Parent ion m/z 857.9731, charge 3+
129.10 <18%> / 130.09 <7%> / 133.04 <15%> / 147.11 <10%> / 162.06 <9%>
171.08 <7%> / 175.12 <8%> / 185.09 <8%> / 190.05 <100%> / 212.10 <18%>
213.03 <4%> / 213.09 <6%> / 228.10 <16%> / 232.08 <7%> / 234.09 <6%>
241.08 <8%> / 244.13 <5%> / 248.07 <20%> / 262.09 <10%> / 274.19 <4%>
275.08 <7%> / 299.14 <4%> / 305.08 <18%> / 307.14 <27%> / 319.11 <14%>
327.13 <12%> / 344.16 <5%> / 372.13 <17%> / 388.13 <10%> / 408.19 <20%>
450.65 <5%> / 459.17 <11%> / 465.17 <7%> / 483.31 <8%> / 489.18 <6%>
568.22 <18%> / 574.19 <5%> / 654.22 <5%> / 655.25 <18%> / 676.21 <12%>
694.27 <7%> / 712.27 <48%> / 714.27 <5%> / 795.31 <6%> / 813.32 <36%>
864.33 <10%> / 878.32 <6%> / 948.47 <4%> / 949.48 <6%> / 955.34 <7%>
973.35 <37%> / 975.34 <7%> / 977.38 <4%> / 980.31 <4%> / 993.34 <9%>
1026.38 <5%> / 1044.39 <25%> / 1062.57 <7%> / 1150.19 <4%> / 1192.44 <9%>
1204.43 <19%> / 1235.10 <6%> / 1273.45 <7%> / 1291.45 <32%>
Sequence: [Acetyl]-M[Oxidation]DPNC[Carbamidomethyl]SC[Carbamidomethyl]TTGVSC[Carbamidomethyl]AC[Carbamidomethyl]TGSC[Carbamidomethyl]TC[Carbamidomethyl]K (confidence 99%)
Modified residues: acetylation on the N-terminus, oxidation on M1, carbamidomethylation on C5, carbamidomethylation on C7, carbamidomethylation on C13, carbamidomethylation on C15, carbamidomethylation on C19 and carbamidomethylation on C21
Mass error: +1.6 ppm
Cleavages seen: 14 of 21
Precursor neutral mass: 2570.897 Da
What each peak is:
y1-H2O 129.10
y1-NH3 130.09
Imm-C(cam) 133.04
y1 147.11
a1 162.06
int. DP-CO 185.09
b1 190.05
int. PN 212.10
int. DP 213.09
int. C[Carbamidomethyl]A 232.08
int. C[Carbamidomethyl]T-CO 234.09
b2-CH4SO 241.08
int. GVS 244.13
int. C[Carbamidomethyl]S 248.07
int. C[Carbamidomethyl]T 262.09
int. NC[Carbamidomethyl] 275.08
b2 305.08
y2 307.14
int. SC[Carbamidomethyl]A 319.11
int. DPN 327.13
int. PNC[Carbamidomethyl] 372.13
y3 408.19
int. PNC[Carbamidomethyl]S 459.17
y4 568.22
y5 655.25
b5 676.21
y6-H2O 694.27
y6 712.27
y7-H2O 795.31
y7 813.32
y8-H2O 955.34
y8 973.35
y9-H2O 1026.38
y9 1044.39
y10 1204.43
y11-H2O 1273.45
y11 1291.45

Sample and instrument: Sample from Homo sapiens. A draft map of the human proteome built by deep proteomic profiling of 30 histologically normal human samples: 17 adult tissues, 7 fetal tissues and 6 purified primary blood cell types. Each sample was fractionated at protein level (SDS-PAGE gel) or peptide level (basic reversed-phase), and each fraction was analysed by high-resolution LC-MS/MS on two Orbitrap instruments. Recorded for this sample: clinical group: histologically normal; time: fetal; material: liver; extract: basic reversed-phase peptide fractionation; method: basic reversed-phase fractionation, LTQ Orbitrap Elite; fraction: 10. The proteins underwent trypsin digestion. The fragments were produced by HCD.